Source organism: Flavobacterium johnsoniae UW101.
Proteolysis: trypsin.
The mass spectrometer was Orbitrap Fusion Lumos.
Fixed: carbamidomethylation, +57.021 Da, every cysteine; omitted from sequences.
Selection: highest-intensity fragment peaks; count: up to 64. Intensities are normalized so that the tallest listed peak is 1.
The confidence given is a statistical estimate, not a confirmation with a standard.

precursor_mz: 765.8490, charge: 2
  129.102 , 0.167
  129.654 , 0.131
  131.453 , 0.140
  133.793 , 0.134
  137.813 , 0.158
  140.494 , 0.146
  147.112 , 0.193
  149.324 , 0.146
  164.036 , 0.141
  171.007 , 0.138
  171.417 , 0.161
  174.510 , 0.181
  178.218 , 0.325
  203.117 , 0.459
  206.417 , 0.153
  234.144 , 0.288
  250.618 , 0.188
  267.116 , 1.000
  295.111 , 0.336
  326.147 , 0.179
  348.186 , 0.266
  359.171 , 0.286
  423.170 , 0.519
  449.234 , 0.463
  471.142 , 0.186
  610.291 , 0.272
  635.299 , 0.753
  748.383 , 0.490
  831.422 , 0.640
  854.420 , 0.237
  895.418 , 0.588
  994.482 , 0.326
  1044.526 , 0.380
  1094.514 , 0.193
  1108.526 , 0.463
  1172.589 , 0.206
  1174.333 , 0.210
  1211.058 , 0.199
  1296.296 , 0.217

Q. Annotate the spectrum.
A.
y1: 147.112
y2: 234.144
y3: 348.186
y4: 449.234
y6: 635.299
y7: 748.383
y8: 895.418
y9: 994.482
y10: 1108.526
b2: 295.111
b3: 423.170
y1-H2O: 129.102
y8-CH4SO: 831.422
y10-CH4SO: 1044.526
y11-CH4SO: 1172.589
y11-NH3++: 610.291
b3-CH4SO: 359.171
a2: 267.116

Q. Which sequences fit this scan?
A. M(+15.99)FQNVM(+15.99)LGETNSK
How sure: 99%

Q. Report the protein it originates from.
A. NADH dehydrogenase subunit M (nuoM, A5FKK8), residues 419 to 431.

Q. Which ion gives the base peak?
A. The peak at m/z 267.116 is assigned to a2, which represents the first 2 residues (MF), charge 1+, minus CO.